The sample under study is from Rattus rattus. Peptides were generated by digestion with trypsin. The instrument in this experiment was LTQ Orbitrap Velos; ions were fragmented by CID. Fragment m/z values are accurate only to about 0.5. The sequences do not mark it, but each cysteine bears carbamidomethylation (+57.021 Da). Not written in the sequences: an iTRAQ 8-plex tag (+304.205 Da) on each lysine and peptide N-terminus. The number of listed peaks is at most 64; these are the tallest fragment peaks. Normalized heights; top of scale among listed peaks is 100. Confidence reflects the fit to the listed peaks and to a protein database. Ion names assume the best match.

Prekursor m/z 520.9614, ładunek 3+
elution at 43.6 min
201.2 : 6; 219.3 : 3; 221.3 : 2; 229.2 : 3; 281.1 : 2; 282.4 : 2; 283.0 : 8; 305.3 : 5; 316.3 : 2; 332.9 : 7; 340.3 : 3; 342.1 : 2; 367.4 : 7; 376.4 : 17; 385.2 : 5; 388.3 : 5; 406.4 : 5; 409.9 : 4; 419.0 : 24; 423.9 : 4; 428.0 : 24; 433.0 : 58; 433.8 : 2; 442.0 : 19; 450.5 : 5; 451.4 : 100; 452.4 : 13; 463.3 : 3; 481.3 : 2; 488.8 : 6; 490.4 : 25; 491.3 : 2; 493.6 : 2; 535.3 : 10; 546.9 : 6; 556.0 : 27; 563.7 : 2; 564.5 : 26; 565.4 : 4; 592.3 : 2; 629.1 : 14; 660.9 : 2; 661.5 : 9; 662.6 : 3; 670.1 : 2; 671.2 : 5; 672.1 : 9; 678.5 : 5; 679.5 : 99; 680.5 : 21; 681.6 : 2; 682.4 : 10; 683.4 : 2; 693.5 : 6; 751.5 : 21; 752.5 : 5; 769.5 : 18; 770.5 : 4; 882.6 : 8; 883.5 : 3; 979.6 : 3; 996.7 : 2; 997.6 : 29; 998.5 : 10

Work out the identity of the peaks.
283.0 y(2)++
340.3 y(3)++
376.4 b(4)-H2O++
406.4 b(1)
433.0 b(5)-H2O++
442.0 b(5)++
451.4 y(1)
452.4 y(1) isotope
490.4 b(6)-H2O++
535.3 b(2)
546.9 b(7)-H2O++
556.0 b(7)++
564.5 y(2)
565.4 y(2) isotope
661.5 y(3)-H2O
679.5 y(3)
680.5 y(3) isotope
682.4 b(3)
683.4 b(3) isotope
751.5 b(4)-H2O
752.5 b(4)-H2O isotope
769.5 b(4)
770.5 b(4) isotope
882.6 b(5)
883.5 b(5) isotope
979.6 b(6)-H2O
997.6 b(6)
998.5 b(6) isotope

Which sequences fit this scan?
* TEM(+15.99)SIDLK | very high

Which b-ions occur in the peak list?
b1, b2, b3, b4, b5, b6 and b7.

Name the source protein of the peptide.
MIA SH3 domain ER export factor 3 (Mia3, A0ABK0LMS4, Rattus norvegicus), residues 267 to 274 (shared; other genes: 1).